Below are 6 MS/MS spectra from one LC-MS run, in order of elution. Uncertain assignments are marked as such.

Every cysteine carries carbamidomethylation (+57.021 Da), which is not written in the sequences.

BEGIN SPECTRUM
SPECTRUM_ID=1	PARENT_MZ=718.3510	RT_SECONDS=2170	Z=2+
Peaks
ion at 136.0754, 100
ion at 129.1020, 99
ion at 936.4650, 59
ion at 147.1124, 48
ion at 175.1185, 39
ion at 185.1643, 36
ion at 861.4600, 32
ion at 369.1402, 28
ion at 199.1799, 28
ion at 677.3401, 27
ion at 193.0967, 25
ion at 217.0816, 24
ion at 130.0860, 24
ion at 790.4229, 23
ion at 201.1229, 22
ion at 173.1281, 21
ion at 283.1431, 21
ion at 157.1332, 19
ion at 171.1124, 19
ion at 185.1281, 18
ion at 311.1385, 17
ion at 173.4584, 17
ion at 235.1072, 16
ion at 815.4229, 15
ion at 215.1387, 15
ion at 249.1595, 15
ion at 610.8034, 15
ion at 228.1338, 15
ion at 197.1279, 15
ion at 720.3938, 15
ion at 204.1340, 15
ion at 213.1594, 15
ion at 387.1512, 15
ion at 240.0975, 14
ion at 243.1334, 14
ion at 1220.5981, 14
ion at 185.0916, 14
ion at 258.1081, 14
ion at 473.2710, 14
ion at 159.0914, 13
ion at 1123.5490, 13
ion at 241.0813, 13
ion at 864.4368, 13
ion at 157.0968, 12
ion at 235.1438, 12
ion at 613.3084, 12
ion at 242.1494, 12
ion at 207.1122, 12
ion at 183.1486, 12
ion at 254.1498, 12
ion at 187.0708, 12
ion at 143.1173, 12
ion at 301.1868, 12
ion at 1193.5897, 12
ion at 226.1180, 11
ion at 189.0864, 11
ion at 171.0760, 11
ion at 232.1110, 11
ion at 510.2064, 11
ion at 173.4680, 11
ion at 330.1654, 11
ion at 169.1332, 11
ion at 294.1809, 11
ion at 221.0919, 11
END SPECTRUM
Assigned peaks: 175.1185 (y1) | 677.3401 (y6) | 790.4229 (y7) | 861.4600 (y8) | 221.0919 (b2) | 330.1654 (y6-18^2+) | 193.0967 (a2) | 136.0754 (imm Y)
Sequence: GYTSYAIATCAVR via the M+3 peak
Confidence: 60%

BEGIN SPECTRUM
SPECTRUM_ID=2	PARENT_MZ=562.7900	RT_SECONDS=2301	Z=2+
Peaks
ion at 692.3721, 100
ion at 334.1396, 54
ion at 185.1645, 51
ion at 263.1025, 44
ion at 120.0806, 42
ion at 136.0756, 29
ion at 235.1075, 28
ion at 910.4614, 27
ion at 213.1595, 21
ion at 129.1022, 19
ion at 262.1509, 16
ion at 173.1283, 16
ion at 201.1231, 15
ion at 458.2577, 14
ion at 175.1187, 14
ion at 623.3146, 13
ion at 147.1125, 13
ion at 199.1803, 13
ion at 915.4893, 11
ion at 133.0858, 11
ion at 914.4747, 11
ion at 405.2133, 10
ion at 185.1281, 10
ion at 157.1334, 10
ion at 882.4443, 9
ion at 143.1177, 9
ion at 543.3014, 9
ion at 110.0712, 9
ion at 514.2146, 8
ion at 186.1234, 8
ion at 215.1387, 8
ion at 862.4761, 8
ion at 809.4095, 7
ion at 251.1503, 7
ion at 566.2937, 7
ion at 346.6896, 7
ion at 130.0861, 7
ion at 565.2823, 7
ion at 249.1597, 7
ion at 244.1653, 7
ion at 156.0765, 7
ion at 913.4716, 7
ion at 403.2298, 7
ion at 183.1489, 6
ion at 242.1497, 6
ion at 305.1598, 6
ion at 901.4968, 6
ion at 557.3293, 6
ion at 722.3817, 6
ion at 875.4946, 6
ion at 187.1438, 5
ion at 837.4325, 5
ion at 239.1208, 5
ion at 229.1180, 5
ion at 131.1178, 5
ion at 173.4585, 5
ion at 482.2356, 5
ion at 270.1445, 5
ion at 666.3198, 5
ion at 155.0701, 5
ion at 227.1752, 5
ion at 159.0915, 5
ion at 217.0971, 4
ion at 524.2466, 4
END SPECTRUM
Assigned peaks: nothing assigned
Sequence: unknown

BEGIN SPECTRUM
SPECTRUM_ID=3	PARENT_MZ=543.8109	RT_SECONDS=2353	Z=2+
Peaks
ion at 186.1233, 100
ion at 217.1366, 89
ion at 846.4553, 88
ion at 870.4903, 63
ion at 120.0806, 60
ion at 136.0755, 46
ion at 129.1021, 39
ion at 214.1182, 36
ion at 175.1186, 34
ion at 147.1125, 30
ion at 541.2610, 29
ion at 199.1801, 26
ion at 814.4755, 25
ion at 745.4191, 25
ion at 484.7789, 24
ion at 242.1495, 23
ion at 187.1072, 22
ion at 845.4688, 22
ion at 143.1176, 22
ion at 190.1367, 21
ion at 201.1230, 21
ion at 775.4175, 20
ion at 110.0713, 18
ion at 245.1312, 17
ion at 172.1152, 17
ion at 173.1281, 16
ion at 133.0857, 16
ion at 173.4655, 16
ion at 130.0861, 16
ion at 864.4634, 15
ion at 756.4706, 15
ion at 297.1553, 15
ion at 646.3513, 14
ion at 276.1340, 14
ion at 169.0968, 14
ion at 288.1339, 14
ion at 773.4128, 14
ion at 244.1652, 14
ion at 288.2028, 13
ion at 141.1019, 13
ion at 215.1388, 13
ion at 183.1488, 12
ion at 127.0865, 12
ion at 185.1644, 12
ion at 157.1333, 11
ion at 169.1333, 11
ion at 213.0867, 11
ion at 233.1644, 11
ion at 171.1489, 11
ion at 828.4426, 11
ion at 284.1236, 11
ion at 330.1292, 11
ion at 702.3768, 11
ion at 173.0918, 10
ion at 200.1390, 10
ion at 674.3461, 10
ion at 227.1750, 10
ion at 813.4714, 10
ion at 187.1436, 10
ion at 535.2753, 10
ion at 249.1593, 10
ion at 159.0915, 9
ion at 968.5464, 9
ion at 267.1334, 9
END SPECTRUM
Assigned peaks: 147.1125 (y1) | 813.4714 (y7) | 870.4903 (y8) | 214.1182 (b2) | 129.1021 (y1-18) | 130.0861 (y1-17) | 186.1233 (a2) | 814.4755 (y7 iso1)
Sequence: NVGPIEDVIK via the M+3 peak
Confidence: 60%

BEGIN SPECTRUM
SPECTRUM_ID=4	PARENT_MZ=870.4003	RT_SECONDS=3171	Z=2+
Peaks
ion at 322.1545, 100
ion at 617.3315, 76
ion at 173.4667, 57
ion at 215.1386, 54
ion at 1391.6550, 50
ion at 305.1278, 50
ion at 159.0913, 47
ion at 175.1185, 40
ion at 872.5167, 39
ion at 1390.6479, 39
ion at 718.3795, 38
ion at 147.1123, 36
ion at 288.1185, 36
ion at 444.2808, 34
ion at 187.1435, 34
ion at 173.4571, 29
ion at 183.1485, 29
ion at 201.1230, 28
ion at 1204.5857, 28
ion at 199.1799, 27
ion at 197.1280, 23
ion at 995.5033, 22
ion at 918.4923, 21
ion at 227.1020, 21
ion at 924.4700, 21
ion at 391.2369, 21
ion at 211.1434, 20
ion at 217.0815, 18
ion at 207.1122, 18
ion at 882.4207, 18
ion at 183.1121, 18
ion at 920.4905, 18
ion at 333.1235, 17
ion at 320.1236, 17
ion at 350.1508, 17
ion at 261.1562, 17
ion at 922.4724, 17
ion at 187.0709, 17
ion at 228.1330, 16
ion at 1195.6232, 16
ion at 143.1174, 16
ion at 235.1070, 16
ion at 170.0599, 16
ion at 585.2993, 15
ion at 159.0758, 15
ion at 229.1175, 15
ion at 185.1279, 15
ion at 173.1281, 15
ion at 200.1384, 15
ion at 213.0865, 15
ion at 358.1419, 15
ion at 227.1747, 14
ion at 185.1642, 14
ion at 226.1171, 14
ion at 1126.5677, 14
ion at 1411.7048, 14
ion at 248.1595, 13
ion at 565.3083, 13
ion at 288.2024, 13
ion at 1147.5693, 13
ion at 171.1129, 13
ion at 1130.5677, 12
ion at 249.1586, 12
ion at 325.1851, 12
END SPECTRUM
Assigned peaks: 147.1123 (y1) | 391.2369 (y3) | 617.3315 (y5) | 718.3795 (y6) | 918.4923 (y8) | 1147.5693 (y10) | 1204.5857 (y11) | 1390.6479 (y13) | 350.1508 (b2) | 322.1545 (a2) | 358.1419 (internal-PQ(deam)M) | 159.0913 (imm W) | 1391.6550 (y13 iso1)
Sequence: WYGEGNDSITPQ(deam)MIK
Confidence: 98%
PTMs: deamidation on Q12
Calculated mass: 1738.7872 Da
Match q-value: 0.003
Residues the ladder does not order: W1-Y2, G3-E4, N6-D7, S8-I9, P11-Q12, M13-I14

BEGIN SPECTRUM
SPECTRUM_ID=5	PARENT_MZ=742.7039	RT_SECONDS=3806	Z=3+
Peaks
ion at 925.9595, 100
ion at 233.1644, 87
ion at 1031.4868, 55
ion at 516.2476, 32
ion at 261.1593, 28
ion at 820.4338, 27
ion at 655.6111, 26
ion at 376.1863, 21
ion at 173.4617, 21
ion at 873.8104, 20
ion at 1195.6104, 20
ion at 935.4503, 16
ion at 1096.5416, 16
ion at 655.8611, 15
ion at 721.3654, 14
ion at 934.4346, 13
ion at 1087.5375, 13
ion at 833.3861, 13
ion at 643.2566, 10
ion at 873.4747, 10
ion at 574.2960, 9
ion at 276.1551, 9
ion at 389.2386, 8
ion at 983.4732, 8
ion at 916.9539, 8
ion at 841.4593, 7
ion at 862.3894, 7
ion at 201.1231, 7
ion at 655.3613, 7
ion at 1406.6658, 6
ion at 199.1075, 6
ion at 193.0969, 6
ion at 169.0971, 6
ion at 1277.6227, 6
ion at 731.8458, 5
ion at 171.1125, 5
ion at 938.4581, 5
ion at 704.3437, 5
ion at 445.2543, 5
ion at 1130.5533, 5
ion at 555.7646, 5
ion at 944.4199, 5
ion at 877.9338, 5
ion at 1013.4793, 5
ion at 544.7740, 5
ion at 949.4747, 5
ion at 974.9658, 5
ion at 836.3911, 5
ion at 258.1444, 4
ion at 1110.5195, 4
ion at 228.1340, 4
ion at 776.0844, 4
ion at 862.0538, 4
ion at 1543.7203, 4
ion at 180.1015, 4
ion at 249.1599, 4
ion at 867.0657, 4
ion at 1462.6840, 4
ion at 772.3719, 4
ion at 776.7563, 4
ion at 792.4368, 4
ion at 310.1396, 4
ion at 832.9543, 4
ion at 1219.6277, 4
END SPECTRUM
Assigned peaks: nothing assigned
Sequence: no confident match

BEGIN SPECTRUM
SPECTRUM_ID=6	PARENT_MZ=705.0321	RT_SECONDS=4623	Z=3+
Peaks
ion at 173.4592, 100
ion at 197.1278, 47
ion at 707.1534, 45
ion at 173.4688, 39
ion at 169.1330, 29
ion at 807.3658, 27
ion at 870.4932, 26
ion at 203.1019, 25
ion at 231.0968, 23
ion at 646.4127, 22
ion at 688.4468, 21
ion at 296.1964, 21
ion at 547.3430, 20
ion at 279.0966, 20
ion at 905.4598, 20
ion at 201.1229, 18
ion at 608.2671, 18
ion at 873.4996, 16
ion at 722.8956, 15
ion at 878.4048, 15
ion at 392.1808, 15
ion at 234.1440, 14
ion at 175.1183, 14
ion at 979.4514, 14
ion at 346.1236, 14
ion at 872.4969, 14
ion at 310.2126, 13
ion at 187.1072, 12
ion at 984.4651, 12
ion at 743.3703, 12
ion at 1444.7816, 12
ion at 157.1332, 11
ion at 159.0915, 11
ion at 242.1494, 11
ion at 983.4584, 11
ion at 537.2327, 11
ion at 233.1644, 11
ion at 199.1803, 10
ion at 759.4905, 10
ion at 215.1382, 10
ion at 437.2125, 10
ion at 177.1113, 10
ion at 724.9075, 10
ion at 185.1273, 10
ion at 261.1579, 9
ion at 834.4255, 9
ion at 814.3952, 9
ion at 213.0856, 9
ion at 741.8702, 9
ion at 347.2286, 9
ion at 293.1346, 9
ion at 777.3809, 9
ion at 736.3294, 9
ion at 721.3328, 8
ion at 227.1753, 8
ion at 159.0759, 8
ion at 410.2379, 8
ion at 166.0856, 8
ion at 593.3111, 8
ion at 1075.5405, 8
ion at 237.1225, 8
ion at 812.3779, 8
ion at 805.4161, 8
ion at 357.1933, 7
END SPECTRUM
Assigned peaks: 537.2327 (y4) | 736.3294 (y6) | 807.3658 (y7) | 878.4048 (y8) | 979.4514 (y9) | 231.0968 (b2) | 346.1236 (b3) | 721.3328 (b6) | 834.4255 (b7) | 905.4598 (b8) | 743.3703 (y7-64) | 213.0856 (b2-18) | 203.1019 (a2)
Sequence: TEDVYLLAILTAAQANM(ox)EK via the M+3 peak
Confidence: 99%
PTMs: oxidation on M17
Calculated mass: 2109.0664 Da
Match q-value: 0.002
Residues the ladder does not order: T1-E2, V4-L6, Q14-A15, N16-K19

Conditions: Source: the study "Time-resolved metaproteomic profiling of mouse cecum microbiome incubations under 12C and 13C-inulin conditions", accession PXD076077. Proteins were cut into peptides with trypsin. Which instrument and fragmentation? Orbitrap Fusion and HCD.